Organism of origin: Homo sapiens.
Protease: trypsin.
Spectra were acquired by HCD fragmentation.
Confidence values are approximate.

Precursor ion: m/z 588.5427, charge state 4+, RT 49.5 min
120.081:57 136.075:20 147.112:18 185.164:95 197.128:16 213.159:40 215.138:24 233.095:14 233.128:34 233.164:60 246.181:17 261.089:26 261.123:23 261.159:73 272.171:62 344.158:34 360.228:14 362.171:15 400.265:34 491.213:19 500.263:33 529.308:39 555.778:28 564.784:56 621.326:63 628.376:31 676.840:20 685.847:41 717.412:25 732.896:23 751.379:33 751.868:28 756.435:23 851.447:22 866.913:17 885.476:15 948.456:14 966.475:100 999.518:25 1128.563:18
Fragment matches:
272.17  y2 +PR
400.27  y3 +K
529.31  y4 +E
628.38  y5 +V
756.44  y6 +Q
885.48  y7 +E
999.52  y8 +N
500.26  y8++
1128.56  y9 +E
564.78  y9++
621.33  y10++ +I
685.85  y11++ +E
261.16  b2 +LF
360.23  b3 +V
555.78  y9-H2O++
676.84  y11-H2O++
233.16  a2
197.13  int(VP)
233.10  int(EM-CO)
233.13  int(PY-CO)
261.09  int(EM)
261.12  int(PY)
344.16  int(PYT-H2O)
362.17  int(PYT)
491.21  int(PYTE)
120.08  immonium F
136.08  immonium Y
Rank 1: LFVPYTEMEIENEQVEKPR
Probability: 99%
Modified residues: none | Explained intensity: 66% | Cleavages seen: 12 of 18 | Source protein: Rab proteins geranylgeranyltransferase component A 1 (CHM, P24386) | Location: 527-545 | Species: Homo sapiens | Residues whose order the peaks leave open: L1-F2, P4-M8, P18-R19